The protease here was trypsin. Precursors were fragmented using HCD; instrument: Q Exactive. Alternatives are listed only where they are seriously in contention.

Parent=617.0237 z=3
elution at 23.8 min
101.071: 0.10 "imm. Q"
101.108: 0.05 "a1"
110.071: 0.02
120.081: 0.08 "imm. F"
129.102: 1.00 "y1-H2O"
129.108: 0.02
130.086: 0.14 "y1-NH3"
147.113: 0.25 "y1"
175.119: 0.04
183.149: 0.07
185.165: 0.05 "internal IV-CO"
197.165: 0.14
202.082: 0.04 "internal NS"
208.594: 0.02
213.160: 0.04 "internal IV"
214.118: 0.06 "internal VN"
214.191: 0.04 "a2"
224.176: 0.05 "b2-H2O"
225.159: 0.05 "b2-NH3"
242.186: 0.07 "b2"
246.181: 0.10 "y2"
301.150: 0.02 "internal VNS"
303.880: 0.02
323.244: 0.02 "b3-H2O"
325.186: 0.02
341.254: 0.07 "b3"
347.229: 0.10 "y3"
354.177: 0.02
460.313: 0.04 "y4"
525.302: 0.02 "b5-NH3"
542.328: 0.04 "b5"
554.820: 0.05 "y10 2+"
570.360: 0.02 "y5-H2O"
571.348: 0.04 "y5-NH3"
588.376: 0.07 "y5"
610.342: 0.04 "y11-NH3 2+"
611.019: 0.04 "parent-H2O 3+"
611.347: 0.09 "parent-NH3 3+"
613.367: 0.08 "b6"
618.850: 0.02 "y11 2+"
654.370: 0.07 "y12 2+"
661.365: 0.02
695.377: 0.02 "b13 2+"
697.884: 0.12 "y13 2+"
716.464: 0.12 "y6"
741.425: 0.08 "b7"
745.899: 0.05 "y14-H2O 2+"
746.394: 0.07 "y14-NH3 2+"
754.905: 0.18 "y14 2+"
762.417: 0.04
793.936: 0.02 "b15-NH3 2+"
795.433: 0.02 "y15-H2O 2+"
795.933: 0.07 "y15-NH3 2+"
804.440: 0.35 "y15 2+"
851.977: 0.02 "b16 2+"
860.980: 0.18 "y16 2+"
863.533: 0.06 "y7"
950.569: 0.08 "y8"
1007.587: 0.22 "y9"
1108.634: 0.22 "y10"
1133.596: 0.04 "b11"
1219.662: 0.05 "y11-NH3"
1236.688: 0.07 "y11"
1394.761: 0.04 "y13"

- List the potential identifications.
  KIVNSAQTGSFKQLTVK [very strong]

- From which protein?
  ATP synthase F(0) complex subunit g, mitochondrial (ATP5MG, O75964), residues 55 to 71.

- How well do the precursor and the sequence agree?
  m/z calculated: 617.0229. Resulting error: +1.3 ppm.